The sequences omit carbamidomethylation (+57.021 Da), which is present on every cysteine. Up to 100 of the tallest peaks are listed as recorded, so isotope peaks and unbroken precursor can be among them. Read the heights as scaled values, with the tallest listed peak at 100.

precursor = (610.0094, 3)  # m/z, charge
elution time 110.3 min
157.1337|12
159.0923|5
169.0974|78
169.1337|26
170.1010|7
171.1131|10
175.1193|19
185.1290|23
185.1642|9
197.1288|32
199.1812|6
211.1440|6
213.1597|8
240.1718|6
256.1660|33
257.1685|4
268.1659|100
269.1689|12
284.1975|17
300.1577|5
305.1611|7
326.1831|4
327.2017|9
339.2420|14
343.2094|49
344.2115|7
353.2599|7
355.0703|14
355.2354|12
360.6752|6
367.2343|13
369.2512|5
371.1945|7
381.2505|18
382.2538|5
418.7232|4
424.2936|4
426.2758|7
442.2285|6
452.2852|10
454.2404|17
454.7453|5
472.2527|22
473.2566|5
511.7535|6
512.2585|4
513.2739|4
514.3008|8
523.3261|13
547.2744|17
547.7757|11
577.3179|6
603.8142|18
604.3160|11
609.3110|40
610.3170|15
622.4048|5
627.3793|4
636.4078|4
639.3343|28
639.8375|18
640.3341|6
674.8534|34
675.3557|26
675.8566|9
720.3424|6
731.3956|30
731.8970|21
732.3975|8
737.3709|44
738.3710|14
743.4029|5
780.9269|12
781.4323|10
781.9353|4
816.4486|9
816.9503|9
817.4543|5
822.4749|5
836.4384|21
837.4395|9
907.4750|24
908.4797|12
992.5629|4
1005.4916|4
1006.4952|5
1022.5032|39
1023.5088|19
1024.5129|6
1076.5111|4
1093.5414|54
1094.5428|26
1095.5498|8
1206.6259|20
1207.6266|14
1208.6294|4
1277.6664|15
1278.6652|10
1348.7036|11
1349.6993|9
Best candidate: VPAVLAALADAVQHEPAR
Certainty: 99%
Modified residues: none
Monoisotopic mass: 1827.0003 Da
Precursor mass error: +3.3 ppm
Backbone bonds with an ion: 15 of 17
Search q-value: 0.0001
Protein: Hypoxia up-regulated protein 1 (101746297, A0A1L6UW57)
Position in protein: 380-397
Organism: Bombyx mori
Observed mass: 1827.006 Da
Order taken from the database: V1-P2, P16-A17
Assigned peaks:
268.1659  b3
169.0974  PA internal
1093.5414  y10
343.2094  y3
737.3709  y6
1022.5032  y9
674.8534  y13(2+)
256.1660  LAA internal
197.1288  b2
731.3956  y14(2+)
639.3343  y12(2+)
675.3557  y13(2+) iso1
169.1337  a2
1094.5428  y10 iso1
907.4750  y8
185.1290  LA internal
472.2527  y4
731.8970  y14(2+) iso1
836.4384  y7
1206.6259  y11
1023.5088  y9 iso1
175.1193  y1
381.2505  PAVL internal
639.8375  y12(2+) iso1
603.8142  y11(2+)
284.1975  AVL internal
547.2744  y10(2+)
454.2404  y8(2+)
1277.6664  y12
738.3710  y6 iso1
339.2420  a4
1207.6266  y11 iso1
367.2343  b4
523.3261  PAVLAA internal
355.2354  AVLA internal
269.1689  b3 iso1
908.4797  y8 iso1
157.1337  LA-28 internal
780.9269  y15(2+)
604.3160  y11(2+) iso1
1348.7036  y13
547.7757  y10(2+) iso1
452.2852  PAVLA internal
171.1131  AV internal
1278.6652  y12 iso1
781.4323  y15(2+) iso1
837.4395  y7 iso1
1349.6993  y13 iso1
816.9503  y16(2+) iso1
185.1642  VL-28 internal
675.8566  y13(2+) iso2
816.4486  y16(2+)
327.2017  AALA internal
213.1597  VL internal
732.3975  y14(2+) iso2
1095.5498  y10 iso2
170.1010  PA internal iso1
305.1611  y5(2+)
371.1945  ALAD internal
344.2115  y3 iso1
360.6752  y6-17(2+)
240.1718  a3
720.3424  y6-17
1024.5129  y9 iso2
511.7535  y9(2+)
640.3341  y12(2+) iso2
743.4029  b15(2+)
454.7453  y8(2+) iso1
369.2512  LAAL internal
300.1577  LAD internal
817.4543  y16(2+) iso2
473.2566  y4 iso1
382.2538  PAVL internal iso1
1208.6294  y11 iso2
418.7232  y7(2+)
326.1831  y3-17
512.2585  y9(2+) iso1
781.9353  y15(2+) iso2
257.1685  LAA internal iso1
1076.5111  y10-17

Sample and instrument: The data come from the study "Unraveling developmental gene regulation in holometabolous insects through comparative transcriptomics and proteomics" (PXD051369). In terms of species, the sample is from Bombyx mori. Sample conditions: material: whole animal; time: egg, freshly laid (white); stage: egg. enzyme=trypsin. For these measurements the instrument was Orbitrap Exploris 480 and fragmentation was done by HCD.